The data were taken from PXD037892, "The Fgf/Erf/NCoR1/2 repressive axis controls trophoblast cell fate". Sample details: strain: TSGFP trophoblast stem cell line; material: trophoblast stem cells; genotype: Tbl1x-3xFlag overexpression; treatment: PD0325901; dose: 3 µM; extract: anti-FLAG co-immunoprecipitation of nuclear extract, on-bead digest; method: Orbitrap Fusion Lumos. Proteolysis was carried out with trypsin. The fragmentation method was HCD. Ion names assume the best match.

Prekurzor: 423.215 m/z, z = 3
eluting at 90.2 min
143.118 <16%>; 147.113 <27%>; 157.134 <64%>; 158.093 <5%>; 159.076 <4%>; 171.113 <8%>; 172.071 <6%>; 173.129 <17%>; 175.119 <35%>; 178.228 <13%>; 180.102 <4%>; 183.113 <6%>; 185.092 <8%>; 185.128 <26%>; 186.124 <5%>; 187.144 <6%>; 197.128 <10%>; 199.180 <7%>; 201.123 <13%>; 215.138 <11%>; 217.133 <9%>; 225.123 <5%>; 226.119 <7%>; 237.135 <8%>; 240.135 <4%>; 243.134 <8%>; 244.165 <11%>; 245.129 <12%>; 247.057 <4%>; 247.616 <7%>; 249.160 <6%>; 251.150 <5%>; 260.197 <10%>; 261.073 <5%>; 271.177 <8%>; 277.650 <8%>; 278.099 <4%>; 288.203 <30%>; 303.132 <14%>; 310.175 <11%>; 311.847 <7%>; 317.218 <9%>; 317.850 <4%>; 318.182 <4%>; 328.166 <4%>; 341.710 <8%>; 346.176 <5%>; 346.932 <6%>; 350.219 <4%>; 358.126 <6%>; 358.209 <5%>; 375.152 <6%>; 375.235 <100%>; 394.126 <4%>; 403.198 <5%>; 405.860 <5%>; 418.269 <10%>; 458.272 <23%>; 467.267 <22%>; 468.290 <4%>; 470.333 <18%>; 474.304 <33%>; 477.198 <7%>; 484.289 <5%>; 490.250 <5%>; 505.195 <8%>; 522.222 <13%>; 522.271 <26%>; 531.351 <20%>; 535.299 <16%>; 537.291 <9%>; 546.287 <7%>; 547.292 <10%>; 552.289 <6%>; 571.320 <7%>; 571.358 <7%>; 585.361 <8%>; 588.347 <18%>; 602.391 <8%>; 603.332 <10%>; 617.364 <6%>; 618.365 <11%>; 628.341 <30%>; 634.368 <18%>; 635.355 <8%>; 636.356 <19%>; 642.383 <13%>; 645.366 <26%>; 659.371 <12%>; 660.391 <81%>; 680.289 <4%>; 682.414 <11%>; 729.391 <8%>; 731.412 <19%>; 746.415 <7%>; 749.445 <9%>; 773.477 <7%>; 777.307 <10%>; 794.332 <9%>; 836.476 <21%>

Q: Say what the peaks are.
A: y_1 +R (175.119), y_2 +I (288.203), y_3 +S (375.235), y_4 +V (474.304), y_5 +N (588.347), y_6 +G (645.366), y_7 +T (746.415), b_2 +KC[Methylthio] (278.099), b_3 +P (375.152), b_4 +F (522.222), b_6 +TG (680.289), b_7 +N (794.332), y_1-NH3 (158.093), y_2-NH3 (271.177), y_3-NH3 (358.209), y_5-NH3 (571.320), y_6-NH3 (628.341), y_7-NH3 (729.391), b_2-NH3 (261.073), b_3-NH3 (358.126), b_4-NH3 (505.195), b_5-H2O++ (303.132), b_7-NH3 (777.307), internal-PFT-H2O (328.166), internal-PFT (346.176), internal-C[Methylthio]PF (394.126), internal-PFTG (403.198)

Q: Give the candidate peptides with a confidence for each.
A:
1. KC[Methylthio]PFTGNVSIR, 0.99

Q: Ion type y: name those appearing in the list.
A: y1, y2, y3, y4, y5, y6 and y7.

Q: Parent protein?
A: Small ribosomal subunit protein uS17 (Rps11, P62281), residues 59 to 69 (shared; other genes: 1).

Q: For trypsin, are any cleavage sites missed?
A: The enzyme failed to cut after K1, giving a count of 1.